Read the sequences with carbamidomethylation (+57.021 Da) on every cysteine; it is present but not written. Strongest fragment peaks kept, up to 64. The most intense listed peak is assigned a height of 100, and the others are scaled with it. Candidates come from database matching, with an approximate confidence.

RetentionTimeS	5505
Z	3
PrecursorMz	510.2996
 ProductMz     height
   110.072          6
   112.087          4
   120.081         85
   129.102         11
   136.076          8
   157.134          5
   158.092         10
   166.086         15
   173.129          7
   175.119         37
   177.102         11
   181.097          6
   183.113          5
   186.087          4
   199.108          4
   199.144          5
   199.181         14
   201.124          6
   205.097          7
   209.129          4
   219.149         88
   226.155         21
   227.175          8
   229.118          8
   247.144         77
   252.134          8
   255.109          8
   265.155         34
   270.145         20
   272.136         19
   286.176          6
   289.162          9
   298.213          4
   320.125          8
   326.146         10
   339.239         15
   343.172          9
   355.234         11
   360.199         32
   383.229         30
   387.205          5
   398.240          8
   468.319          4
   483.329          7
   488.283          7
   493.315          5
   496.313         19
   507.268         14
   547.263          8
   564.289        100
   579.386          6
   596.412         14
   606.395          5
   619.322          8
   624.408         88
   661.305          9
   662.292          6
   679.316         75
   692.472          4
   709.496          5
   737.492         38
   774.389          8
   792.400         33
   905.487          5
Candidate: KPTALIILDGFANR [very strong, 99%]
Modified residues: none; Elemental formula: C70H117N19O19; Calculated mass: 1527.8773 Da; Mass error: -0.2 ppm; Cleavages seen: 10 of 13; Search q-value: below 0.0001; Precursor neutral mass: 1527.877 Da
Fragment annotation: {"y1": 175.119, "y2": 289.162, "y3": 360.199, "y4": 507.268, "y5": 564.289, "y6": 679.316, "y7": 792.400, "y8": 905.487, "b2": 226.155, "b4": 398.240, "b6": 624.408, "b7": 737.492, "y1-NH3": 158.092, "y2-NH3": 272.136, "y3-NH3": 343.172, "y5-NH3": 547.263, "y6-H2O": 661.305, "y6-NH3": 662.292, "y7-H2O": 774.389, "b2-NH3": 209.129, "b5-H2O": 493.315, "b6-H2O": 606.395, "a6": 596.412, "a7": 709.496, "GF-CO internal": 177.102, "PT-H2O internal": 181.097, "AN internal": 186.087, "PT internal": 199.108, "LI-CO internal": 199.181, "LD-CO internal": 201.124, "GF internal": 205.097, "LI internal": 227.175, "LD internal": 229.118, "PTA-H2O internal": 252.134, "PTA internal": 270.145, "TAL internal": 286.176, "ALI internal": 298.213, "DGF internal": 320.125, "PTAL internal": 383.229, "PTALI internal": 496.313, "Imm-R-NH3": 112.087, "Imm-F": 120.081}

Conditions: Material from Staphylococcus aureus was analysed. The study asks how a phage-resistant clinical Staphylococcus aureus strain of sequence type 239 responds to infection with a Herelleviridae phage. Exponential cultures were either infected with phage vB_SauM-515A1 at MOI 10 or left uninfected for 30 min, in three biological replicates, and analysed by proteomics alongside transcriptomics. Recorded for this sample: strain: SA191REV (sequence type 239); material: cells; medium: LB. Cleaved with trypsin. The instrument used was Q Exactive HF.